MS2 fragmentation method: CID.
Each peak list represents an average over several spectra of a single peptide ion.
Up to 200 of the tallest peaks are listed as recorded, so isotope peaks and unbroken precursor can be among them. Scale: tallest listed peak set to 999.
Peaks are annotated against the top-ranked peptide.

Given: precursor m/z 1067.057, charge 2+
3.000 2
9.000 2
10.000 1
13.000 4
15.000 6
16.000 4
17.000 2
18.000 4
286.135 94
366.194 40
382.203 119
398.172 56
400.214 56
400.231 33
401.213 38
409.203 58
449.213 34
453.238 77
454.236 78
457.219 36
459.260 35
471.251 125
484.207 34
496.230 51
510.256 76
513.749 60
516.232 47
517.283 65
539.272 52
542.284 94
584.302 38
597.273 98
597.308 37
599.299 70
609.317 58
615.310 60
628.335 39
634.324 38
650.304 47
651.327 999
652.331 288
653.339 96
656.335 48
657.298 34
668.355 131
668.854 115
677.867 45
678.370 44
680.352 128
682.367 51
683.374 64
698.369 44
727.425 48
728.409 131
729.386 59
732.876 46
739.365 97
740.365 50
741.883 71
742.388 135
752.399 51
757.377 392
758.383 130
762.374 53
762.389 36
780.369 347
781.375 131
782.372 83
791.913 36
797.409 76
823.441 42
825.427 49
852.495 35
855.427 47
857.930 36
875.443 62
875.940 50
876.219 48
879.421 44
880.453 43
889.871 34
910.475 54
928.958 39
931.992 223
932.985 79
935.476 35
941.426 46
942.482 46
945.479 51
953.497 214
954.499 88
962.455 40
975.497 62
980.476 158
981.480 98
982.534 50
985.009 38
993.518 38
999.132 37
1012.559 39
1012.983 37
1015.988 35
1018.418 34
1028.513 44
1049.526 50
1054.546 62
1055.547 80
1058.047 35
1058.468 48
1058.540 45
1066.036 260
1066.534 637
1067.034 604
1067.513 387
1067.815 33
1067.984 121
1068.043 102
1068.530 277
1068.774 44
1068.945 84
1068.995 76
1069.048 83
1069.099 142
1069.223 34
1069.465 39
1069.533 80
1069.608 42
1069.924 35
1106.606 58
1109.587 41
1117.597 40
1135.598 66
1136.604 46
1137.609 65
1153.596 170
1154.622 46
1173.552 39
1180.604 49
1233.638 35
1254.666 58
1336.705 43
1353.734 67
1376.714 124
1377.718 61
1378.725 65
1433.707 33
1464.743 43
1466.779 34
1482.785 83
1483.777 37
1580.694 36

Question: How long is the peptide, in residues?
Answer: The peptide has 23 residues.

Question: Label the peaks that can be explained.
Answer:
| m/z | ion |
|---|---|
| 651.327 | y6 |
| 1067.034 | p++ |
| 757.377 | b10 |
| 780.369 | y7 |
| 652.331 | y6 isotope |
| 953.497 | b12 |
| 1153.596 | b14 |
| 980.476 | y9 |
| 781.375 | y7 isotope |
| 758.383 | b10 isotope |
| 471.251 | b6 |
| 1376.714 | y13 |
| 382.203 | b5-H2O |
| 981.480 | y9 isotope |
| 739.365 | b10-H2O |
| 653.339 | y6 2nd isotope |
| 542.284 | b7 |
| 286.135 | internal-PST |
| 954.499 | b12 isotope |
| 782.372 | y7 2nd isotope |
| 1482.785 | b17 |
| 1055.547 | b13 isotope |
| 453.238 | b6-H2O |
| 599.299 | b8 |
| 1353.734 | b16 |
| 1135.598 | b14-H2O |
| 1378.725 | y13 2nd isotope |
| 1054.546 | b13 |
| 1377.718 | y13 isotope |
| 729.386 | a10 |
| 1254.666 | b15 |
| 400.214 | b5 |
| 762.374 | y7-H2O |
| 740.365 | b10-H2O isotope |
| 1180.604 | y11 |
| 656.335 | b9 |
| 1136.604 | b14-H2O isotope |
| 1058.540 | p-H2O++ isotope |
| 879.421 | y8 |
| 1464.743 | b17-H2O |
| 962.455 | y9-H2O |
| 366.194 | y3 |
| 628.335 | a9 |
| 1483.777 | b17 isotope |
| 935.476 | b12-H2O |
| 1058.047 | p-H2O++ |

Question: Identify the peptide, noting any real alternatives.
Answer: VAASAAAGGTPVTVTVEPSTLSF, high

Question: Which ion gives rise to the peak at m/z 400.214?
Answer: For m/z 400.214, the assignment is b5: the first 5 residues (VAASA), charge 1+.